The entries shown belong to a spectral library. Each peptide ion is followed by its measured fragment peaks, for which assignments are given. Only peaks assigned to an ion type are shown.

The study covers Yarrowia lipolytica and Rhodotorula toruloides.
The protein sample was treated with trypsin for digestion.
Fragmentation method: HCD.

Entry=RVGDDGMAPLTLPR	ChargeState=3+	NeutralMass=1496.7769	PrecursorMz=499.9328
mass/charge | rel. int. | Annotation
802.351 | 0.632 | b(8)+
774.356 | 0.297 | a(8)+
767.479 | 0.105 | y(7)+
731.314 | 0.696 | b(7)+
703.318 | 0.168 | a(7)+
696.441 | 1.000 | y(6)+
600.274 | 0.464 | b(6)+
599.387 | 0.263 | y(5)+
543.254 | 0.049 | b(5)+
486.304 | 0.479 | y(4)+
428.224 | 0.032 | b(4)+
385.257 | 0.057 | y(3)+
384.243 | 0.062 | y(7)++
348.724 | 0.657 | y(6)++
339.718 | 0.109 | y(6)-H2O++
312.194 | 0.033 | int. PLT
272.171 | 0.061 | y(2)+
255.145 | 0.033 | y(2)-NH3+
215.139 | 0.041 | int. LT
211.144 | 0.082 | int. PL
183.149 | 0.162 | int. PL-CO
175.117 | 0.034 | y(1)+
$$$$
How sure: confident

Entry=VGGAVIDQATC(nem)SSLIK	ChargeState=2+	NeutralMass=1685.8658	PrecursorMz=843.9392
mass/charge | rel. int. | Annotation
1402.722 | 0.212 | y(12)+
1303.655 | 0.988 | y(11)+
1285.648 | 0.034 | y(11)-H2O+
1190.571 | 1.000 | y(10)+
1173.539 | 0.045 | y(10)-NH3+
1172.558 | 0.040 | y(10)-H2O+
1075.544 | 0.256 | y(9)+
1058.521 | 0.080 | y(9)-NH3+
947.487 | 0.260 | y(8)+
876.450 | 0.242 | y(7)+
775.403 | 0.101 | y(6)+
612.335 | 0.044 | b(7)+
547.346 | 0.048 | y(5)+
497.309 | 0.079 | b(6)+
469.314 | 0.061 | a(6)+
460.314 | 0.045 | y(4)+
384.224 | 0.327 | b(5)+
356.229 | 0.256 | a(5)+
285.155 | 0.684 | b(4)+
260.197 | 0.056 | y(2)+
257.161 | 0.328 | a(4)+
228.134 | 0.040 | int. GAV
214.118 | 0.159 | b(3)+
186.087 | 0.066 | int. GGA
147.112 | 0.061 | y(1)+
$$$$
How sure: confident

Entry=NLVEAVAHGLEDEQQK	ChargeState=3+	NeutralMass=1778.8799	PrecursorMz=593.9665
mass/charge | rel. int. | Annotation
1154.541 | 0.093 | y(10)+
1083.502 | 0.172 | y(9)+
946.444 | 0.245 | y(8)+
889.418 | 0.035 | y(7)+
776.882 | 1.000 | y(14)++
776.343 | 0.061 | y(6)+
727.348 | 0.563 | y(13)++
718.343 | 0.175 | y(13)-H2O++
662.828 | 0.172 | y(12)++
647.296 | 0.044 | y(5)+
627.310 | 0.096 | y(11)++
577.773 | 0.125 | y(10)++
542.257 | 0.129 | y(9)++
532.269 | 0.063 | y(4)+
403.229 | 0.060 | y(3)+
327.201 | 0.125 | b(3)+
300.154 | 0.080 | int. VEA
229.117 | 0.068 | int. VE
228.133 | 0.213 | b(2)+
201.122 | 0.054 | int. VE-CO
200.138 | 0.683 | a(2)+
147.112 | 0.058 | y(1)+
129.101 | 0.069 | y(1)-H2O+
110.070 | 0.060 | Imm-H
$$$$
How sure: confident

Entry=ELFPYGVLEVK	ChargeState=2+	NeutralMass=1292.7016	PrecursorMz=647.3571
mass/charge | rel. int. | Annotation
1051.578 | 0.206 | y(9)+
904.511 | 1.000 | y(8)+
886.502 | 0.013 | y(8)-H2O+
807.459 | 0.162 | y(7)+
806.411 | 0.026 | b(7)+
659.339 | 0.075 | int. PYGVLE
644.397 | 0.157 | y(6)+
587.374 | 0.018 | y(5)+
530.297 | 0.021 | int. PYGVL
526.294 | 0.299 | y(9)++
488.307 | 0.057 | y(4)+
452.760 | 0.535 | y(8)++
417.213 | 0.037 | int. PYGV
390.202 | 0.040 | b(3)+
375.222 | 0.023 | y(3)+
372.192 | 0.028 | b(3)-H2O+
318.144 | 0.019 | int. PYG
261.123 | 0.030 | int. PY
246.181 | 0.060 | y(2)+
245.128 | 0.021 | int. FP
243.133 | 0.340 | b(2)+
233.128 | 0.051 | int. PY-CO
225.123 | 0.081 | b(2)-H2O+
217.133 | 0.019 | int. FP-CO
215.138 | 0.312 | a(2)+
147.112 | 0.024 | y(1)+
130.086 | 0.011 | y(1)-NH3+
129.102 | 0.011 | y(1)-H2O+
120.080 | 0.295 | Imm-F
$$$$
How sure: confident

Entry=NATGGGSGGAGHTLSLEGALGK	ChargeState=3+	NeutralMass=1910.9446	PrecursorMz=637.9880
mass/charge | rel. int. | Annotation
1182.642 | 0.078 | y(12)+
988.562 | 0.109 | y(10)+
887.519 | 0.095 | y(9)+
863.939 | 0.995 | y(20)++
813.415 | 1.000 | y(19)++
804.411 | 0.134 | y(19)-H2O++
784.904 | 0.298 | y(18)++
774.434 | 0.129 | y(8)+
756.394 | 0.138 | y(17)++
747.380 | 0.048 | y(17)-H2O++
727.882 | 0.076 | y(16)++
684.369 | 0.124 | y(15)++
655.851 | 0.047 | y(14)++
631.984 | 0.166 | parent-H2O+++
576.293 | 0.046 | y(20)+++
445.277 | 0.088 | y(5)+
317.217 | 0.079 | y(3)+
287.134 | 0.075 | b(3)+
269.124 | 0.051 | b(3)-H2O+
204.133 | 0.150 | y(2)+
186.086 | 0.255 | b(2)+
169.059 | 0.046 | b(2)-NH3+
158.091 | 0.404 | a(2)+
129.101 | 0.069 | y(1)-H2O+
$$$$
How sure: confident

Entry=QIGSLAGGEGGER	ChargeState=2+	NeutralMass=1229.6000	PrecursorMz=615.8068
mass/charge | rel. int. | Annotation
989.470 | 0.671 | y(11)+
932.446 | 0.086 | y(10)+
845.416 | 0.153 | y(9)+
732.331 | 0.496 | y(8)+
661.294 | 0.502 | y(7)+
606.806 | 1.000 | parent-H2O++
604.272 | 0.078 | y(6)+
482.265 | 0.075 | b(5)-NH3+
418.207 | 0.068 | y(4)+
369.178 | 0.087 | b(4)-NH3+
242.151 | 0.085 | b(2)+
214.155 | 0.256 | a(2)+
$$$$
How sure: confident